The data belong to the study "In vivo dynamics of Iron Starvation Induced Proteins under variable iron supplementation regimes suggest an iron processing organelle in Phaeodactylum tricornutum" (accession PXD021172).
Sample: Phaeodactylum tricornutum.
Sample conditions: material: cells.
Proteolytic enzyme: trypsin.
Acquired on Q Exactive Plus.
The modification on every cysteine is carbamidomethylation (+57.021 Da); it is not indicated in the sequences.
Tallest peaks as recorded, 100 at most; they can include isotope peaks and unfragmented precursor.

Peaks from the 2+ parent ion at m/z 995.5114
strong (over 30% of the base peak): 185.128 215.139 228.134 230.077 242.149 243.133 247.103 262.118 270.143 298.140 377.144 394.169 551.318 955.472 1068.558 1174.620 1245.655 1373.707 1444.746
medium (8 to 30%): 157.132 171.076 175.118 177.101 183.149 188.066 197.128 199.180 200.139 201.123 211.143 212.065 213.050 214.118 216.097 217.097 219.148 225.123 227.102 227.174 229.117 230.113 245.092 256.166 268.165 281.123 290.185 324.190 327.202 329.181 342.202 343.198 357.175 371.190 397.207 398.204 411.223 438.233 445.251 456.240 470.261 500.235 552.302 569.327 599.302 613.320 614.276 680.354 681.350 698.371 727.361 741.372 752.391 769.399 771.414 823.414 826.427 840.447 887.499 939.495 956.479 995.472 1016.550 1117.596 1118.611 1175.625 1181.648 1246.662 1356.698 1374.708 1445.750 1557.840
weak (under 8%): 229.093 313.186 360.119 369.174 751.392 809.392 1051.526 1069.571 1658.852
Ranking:
1) ELVNLEAADILQSTVFNN [99%]
Formula: C87H140N22O31
Calculated monoisotopic mass: 1989.0055 Da
Mass error: +1.4 ppm
Bond coverage: 12 of 17
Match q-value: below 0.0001
Source protein: Rubisco expression protein (cbbX, A0A6B9XT36)
Protein positions: 273-290
Organism: Phaeodactylum tricornutum
Fragment ions:
* 247.103 = y2
* 394.169 = y3
* 243.133 = b2
* 955.472 = b9
* 230.077 = y2-17
* 1068.558 = b10
* 377.144 = y3-17
* 215.139 = a2
* 551.318 = b5-18
* 357.175 = NLE internal
* 680.354 = b6-18
* 840.447 = b8
* 456.240 = b4
* 1181.648 = b11
* 470.261 = DILQ internal
* 569.327 = b5
* 698.371 = b6
* 823.414 = b8-17
* 324.190 = b3-18
* 438.233 = b4-18
* 342.202 = b3
* 956.479 = b9 M+1
* 371.190 = AADI internal
* 769.399 = b7
* 225.123 = b2-18
* 329.181 = LQS internal
* 552.302 = b5-17
* 327.202 = LVN internal
* 752.391 = b7-17
* 751.392 = b7-18
* 1051.526 = b10-17
* 1069.571 = b10 M+1
* 229.093 = y2-18
* 809.392 = y7